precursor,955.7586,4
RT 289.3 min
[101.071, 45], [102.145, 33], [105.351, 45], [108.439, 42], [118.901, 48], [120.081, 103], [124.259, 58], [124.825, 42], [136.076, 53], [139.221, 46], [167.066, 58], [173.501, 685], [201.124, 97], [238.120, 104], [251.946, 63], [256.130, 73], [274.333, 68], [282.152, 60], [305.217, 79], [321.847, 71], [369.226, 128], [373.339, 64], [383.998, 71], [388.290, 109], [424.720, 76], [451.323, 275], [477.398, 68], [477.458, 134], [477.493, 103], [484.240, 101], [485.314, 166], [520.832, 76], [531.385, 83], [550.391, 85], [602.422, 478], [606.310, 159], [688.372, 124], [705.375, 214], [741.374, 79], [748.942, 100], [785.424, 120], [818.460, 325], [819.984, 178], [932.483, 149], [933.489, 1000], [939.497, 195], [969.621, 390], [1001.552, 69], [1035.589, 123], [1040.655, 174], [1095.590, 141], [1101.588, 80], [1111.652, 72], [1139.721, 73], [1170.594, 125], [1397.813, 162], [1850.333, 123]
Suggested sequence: (+304.21)-EGDVLDPASLDTLSTTDFAAVEEVAPAK(+304.21)PPR
Confidence: 90%
PTMs: a TMTpro tag on the N-terminus and a TMTpro tag on K28; Monoisotopic mass: 3819.0075 Da; Error: -0.6 ppm; Bond coverage: 14 of 30; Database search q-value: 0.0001; Source protein: WD repeat-containing protein 44 (Wdr44, Q6NVE8); Taxon: Mus musculus; Measured neutral mass: 3819.005 Da; Order taken from the database: E1-D3, P7-A8, S9-L13, S14-T15, T16-F18, P26-K28, P29-R31
Matched peaks:
- imm. F, 120.081
- SL internal, 201.124
- PAS-H2O internal, 238.120
- PAS internal, 256.130
- cleaved tag, 305.217
- y3, 369.226
- PASLD internal, 484.240
- y6++, 485.314
- y7++, 520.832
- b3, 606.310
- b4, 705.375
- y11++, 748.942
- b5, 818.460
- y13++, 819.984
- b6, 933.489
- y6, 969.621
- y16++, 1001.552
- y7, 1040.655
- y18++, 1095.590
- b8, 1101.588
- y8, 1139.721
- b9-H2O, 1170.594
- y10, 1397.813

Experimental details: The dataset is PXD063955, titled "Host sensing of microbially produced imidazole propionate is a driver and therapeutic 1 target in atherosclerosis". The material is from Mus musculus. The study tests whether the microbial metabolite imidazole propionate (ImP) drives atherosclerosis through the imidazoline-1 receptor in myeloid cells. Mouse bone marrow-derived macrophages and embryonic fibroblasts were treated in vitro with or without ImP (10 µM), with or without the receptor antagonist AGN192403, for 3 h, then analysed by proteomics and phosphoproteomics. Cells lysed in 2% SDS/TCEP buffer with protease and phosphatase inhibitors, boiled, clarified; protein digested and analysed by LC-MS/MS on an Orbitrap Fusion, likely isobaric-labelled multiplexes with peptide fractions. Proteolysis was carried out with trypsin. The mass spectrometer used was Orbitrap Fusion, with HCD as the fragmentation method.